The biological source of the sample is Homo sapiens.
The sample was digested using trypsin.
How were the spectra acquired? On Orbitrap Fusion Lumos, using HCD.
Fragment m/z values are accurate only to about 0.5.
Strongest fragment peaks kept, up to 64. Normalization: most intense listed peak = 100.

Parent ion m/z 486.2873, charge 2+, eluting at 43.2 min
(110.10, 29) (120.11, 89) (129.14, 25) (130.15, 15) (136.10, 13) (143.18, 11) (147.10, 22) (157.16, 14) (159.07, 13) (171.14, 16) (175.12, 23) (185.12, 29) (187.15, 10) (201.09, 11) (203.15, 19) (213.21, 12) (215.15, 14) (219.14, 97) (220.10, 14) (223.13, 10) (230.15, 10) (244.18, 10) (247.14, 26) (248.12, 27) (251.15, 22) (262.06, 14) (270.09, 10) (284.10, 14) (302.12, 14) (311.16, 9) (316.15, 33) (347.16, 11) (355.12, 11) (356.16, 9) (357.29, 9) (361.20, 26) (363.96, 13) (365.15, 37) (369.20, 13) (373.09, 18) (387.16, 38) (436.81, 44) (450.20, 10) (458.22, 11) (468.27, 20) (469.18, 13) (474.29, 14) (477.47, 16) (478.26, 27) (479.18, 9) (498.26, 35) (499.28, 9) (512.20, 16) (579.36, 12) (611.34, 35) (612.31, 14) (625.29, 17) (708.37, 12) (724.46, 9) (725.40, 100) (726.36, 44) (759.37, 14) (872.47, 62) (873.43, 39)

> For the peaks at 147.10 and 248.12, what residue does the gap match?
The gap comes to 101.02. The residue that fits is threonine (T), residue mass 101.05.

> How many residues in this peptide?
8 residues in total.

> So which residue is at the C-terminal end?
K (lysine).

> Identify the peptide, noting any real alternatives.
1. VFNLHITK: near certain

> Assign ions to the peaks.
110.10 is imm. H; 120.11 is imm. F; 147.10 is y1; 219.14 is a2; 230.15 is y2-H2O; 247.14 is b2; 248.12 is y2; 361.20 is b3 or y3; 436.81 is y7++; 474.29 is b4; 477.47 is parent-H2O++; 498.26 is y4; 499.28 is y4 13C; 611.34 is y5; 612.31 is y5 13C; 708.37 is y6-NH3; 724.46 is b6; 725.40 is y6; 726.36 is y6 13C; 872.47 is y7; 873.43 is y7 13C

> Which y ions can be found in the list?
y1, y2, y4, y5, y6 and y7.